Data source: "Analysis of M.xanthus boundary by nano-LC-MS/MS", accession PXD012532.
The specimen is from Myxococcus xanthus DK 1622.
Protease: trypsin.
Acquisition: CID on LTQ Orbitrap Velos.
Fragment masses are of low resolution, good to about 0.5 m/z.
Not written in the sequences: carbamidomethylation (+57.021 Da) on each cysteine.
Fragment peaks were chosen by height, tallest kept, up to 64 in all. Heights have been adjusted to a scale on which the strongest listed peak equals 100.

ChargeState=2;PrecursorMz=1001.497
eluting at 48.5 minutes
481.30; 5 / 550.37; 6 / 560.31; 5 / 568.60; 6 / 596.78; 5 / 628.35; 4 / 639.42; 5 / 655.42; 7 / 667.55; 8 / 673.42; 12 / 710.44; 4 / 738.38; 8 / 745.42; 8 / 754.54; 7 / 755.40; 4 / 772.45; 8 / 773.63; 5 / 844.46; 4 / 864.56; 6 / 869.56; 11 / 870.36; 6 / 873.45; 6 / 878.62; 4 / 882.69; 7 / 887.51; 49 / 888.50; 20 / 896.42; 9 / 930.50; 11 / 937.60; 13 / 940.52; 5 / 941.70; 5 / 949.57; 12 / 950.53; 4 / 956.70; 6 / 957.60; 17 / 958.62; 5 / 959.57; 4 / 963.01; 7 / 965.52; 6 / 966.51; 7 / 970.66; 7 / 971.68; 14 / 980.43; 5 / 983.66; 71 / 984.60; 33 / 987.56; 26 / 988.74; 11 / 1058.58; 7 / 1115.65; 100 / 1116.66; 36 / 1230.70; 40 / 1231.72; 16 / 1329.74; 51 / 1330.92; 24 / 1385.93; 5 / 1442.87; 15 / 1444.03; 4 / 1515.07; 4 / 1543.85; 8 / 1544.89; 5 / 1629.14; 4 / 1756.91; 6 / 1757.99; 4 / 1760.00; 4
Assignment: KDNTTIVDGAGGQQEIEAR (0.99)
Modifications: none
Calculated monoisotopic mass: 2000.9763 Da
Matched intensity: 62%
Source protein: Chaperonin GroEL 2 (groEL2, Q1D2S1)
Position in protein: 326-344
Observed mass: 2000.979 Da
Termini: one end was not made by the enzyme
Residues whose order the peaks leave open: D2-T4, Q14-E17, A18-R19
Fragment assignments:
  560.31 b5
  655.42 b6-H2O
  673.42 b6
  745.42 y6
  754.54 b7-H2O
  772.45 b7
  773.63 b7 M+1
  869.56 b8-H2O
  873.45 y7
  887.51 b8
  888.50 b8 M+1
  930.50 y8
  937.60 y18^2
  987.56 y9
  988.74 y9 M+1
  1058.58 y10
  1115.65 y11
  1116.66 y11 M+1
  1230.70 y12
  1231.72 y12 M+1
  1329.74 y13
  1330.92 y13 M+1
  1442.87 y14
  1444.03 y14 M+1
  1543.85 y15
  1544.89 y15 M+1
  1756.91 b17
  1757.99 b17 M+1